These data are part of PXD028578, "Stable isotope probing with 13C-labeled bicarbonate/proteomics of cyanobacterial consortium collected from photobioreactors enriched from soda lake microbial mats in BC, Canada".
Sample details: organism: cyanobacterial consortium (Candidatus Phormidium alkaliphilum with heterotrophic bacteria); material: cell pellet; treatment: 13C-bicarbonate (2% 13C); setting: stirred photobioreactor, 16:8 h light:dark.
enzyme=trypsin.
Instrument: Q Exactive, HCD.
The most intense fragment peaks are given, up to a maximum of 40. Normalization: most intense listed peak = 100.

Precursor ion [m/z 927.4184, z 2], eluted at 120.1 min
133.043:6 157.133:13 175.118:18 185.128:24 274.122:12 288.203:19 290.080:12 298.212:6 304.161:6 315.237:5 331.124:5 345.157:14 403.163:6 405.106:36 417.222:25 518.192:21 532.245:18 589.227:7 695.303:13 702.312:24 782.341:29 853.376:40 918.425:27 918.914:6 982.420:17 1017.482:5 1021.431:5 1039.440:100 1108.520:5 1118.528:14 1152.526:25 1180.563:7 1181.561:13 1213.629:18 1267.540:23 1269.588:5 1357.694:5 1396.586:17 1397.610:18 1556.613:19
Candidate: LAIC(cam)EDIGEASYDNQR
Chance of being right: 99%
Modified residues: carbamidomethylation on C4
Formula: C76H120N22O30S
Calculated mass: 1852.8261 Da
Mass error: -2.1 ppm
Share of listed intensity explained: 76%
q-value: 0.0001
Order taken from the database: L1-A2, N14-Q15
Identified fragments:
ion	m/z
y9	1039.44
y7	853.38
C(cam)ED internal	405.11
y6	782.34
y10	1152.53
y3	417.22
b6	702.31
b2	185.13
y11	1267.54
IC(cam)ED internal	518.19
y13	1556.61
y1	175.12
y4	532.25
y12	1396.59
y8	982.42
AIC(cam) internal	345.16
a2	157.13
y5	695.30
IC(cam) internal	274.12
C(cam)E internal	290.08
imm C(cam)	133.04
IC(cam)E internal	403.16
b3	298.21
y9-H2O	1021.43